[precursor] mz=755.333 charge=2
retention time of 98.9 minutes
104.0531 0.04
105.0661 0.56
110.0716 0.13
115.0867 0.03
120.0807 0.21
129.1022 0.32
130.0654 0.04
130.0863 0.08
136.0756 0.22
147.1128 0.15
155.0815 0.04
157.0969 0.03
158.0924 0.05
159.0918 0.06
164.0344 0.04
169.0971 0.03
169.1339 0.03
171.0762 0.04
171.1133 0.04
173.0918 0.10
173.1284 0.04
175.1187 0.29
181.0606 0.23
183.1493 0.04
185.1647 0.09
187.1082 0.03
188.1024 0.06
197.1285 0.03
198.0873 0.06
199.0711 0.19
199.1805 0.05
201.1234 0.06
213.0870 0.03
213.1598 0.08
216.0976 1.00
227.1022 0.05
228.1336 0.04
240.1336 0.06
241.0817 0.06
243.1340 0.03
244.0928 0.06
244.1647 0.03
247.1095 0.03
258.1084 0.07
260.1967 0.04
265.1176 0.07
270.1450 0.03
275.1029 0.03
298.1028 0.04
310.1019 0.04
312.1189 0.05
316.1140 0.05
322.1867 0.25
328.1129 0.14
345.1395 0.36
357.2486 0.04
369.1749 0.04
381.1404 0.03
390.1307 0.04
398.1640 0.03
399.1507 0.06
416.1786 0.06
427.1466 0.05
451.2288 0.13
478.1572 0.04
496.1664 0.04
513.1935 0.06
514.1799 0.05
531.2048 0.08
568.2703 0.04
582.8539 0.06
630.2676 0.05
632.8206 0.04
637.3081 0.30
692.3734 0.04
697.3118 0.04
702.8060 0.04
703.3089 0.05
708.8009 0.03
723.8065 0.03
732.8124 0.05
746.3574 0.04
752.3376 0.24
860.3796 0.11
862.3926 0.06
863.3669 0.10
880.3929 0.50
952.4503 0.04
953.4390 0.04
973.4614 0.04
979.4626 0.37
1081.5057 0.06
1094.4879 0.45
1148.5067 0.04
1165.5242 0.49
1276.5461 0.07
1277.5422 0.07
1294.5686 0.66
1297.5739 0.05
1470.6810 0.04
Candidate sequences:
- SQEADVQDWEFR - secure
Mods: none
Explained intensity: 62%
Cleavages seen: 10 of 11
From protein: 182 kDa tankyrase-1-binding protein (TNKS1BP1, Q9C0C2)
Taxon: Homo sapiens
Observed mass: 1508.651 Da
Residues whose order the peaks leave open: S1-Q2
Annotated peaks: 120.08 = imm. F, 158.09 = y1-NH3, 159.09 = imm. W, 175.12 = y1, 188.10 = a2, 198.09 = b2-H2O, 199.07 = b2-NH3, 216.10 = b2, 228.13 = int(VQ), 244.09 = int(QD), 258.11 = int(QE), 298.10 = int(EAD-H2O), 316.11 = int(EAD), 322.19 = y2, 328.11 = b3-NH3, 345.14 = b3, 398.16 = b4-H2O, 399.15 = b4-NH3, 416.18 = b4, 451.23 = y3, 513.19 = b5-H2O, 514.18 = b5-NH3, 531.20 = b5, 630.27 = b6, 637.31 = y4, 702.81 = y11-H2O^2, 703.31 = y11-NH3^2, 752.34 = y5, 863.37 = y6-NH3, 880.39 = y6, 979.46 = y7, 1094.49 = y8, 1148.51 = y9-NH3, 1165.52 = y9, 1276.55 = y10-H2O, 1277.54 = y10-NH3, 1294.57 = y10

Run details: The study covers Homo sapiens and Mus musculus. The proteins underwent trypsin digestion. MS instrument: Q Exactive.